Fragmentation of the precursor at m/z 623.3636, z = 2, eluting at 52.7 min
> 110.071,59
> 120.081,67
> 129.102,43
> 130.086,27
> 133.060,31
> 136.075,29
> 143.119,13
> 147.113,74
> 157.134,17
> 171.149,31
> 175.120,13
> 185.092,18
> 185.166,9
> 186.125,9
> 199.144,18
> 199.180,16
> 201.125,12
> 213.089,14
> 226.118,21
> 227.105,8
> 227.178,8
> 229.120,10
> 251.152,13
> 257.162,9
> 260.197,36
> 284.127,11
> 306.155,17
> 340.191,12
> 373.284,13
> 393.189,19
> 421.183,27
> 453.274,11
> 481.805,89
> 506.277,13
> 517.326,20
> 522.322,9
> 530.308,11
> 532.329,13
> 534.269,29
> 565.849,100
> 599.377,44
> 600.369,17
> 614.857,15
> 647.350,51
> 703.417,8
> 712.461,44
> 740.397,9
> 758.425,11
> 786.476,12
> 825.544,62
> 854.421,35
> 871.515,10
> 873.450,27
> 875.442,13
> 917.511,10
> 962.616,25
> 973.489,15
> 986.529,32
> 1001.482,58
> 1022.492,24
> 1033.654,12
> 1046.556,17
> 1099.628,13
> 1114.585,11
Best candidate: DPAHLLPEIIK
Probability correct: 0.99
Calculated mass: 1244.7129 Da | Intensity explained: 63% | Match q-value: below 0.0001 | Observed mass: 1244.713 Da
Fragment ions: imm(H) (110.071), y1-H2O (129.102), y1-NH3 (130.086), y1 (147.113), a2 (185.092), int. LL-CO (199.180), b2 (213.089), int. PE (227.105), int. LL (227.178), int. HL (251.152), y2 (260.197), b3 (284.127), int. PAH (306.155), y3 (373.284), a4 (393.189), b4 (421.183), int. LLPE (453.274), y8(2+) (481.805), y9(2+) (517.326), int. PAHLL (532.329), b5 (534.269), y10(2+) (565.849), y5 (599.377), p-NH3(2+) (614.857), b6 (647.350), y6 (712.461), y7 (825.544), b8 (873.450), y8 (962.616), b9 (986.529), y9 (1033.654), b10 (1099.628)

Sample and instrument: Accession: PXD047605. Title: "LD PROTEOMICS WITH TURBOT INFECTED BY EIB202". Sampled organism(s): Scophthalmus maximus. Sample conditions: material: liver lipid droplets; time: 48 hours post-injection; treatment: PBS injection (control). Proteins were cut into peptides with trypsin. Instrument: Q Exactive HF; fragmentation: HCD.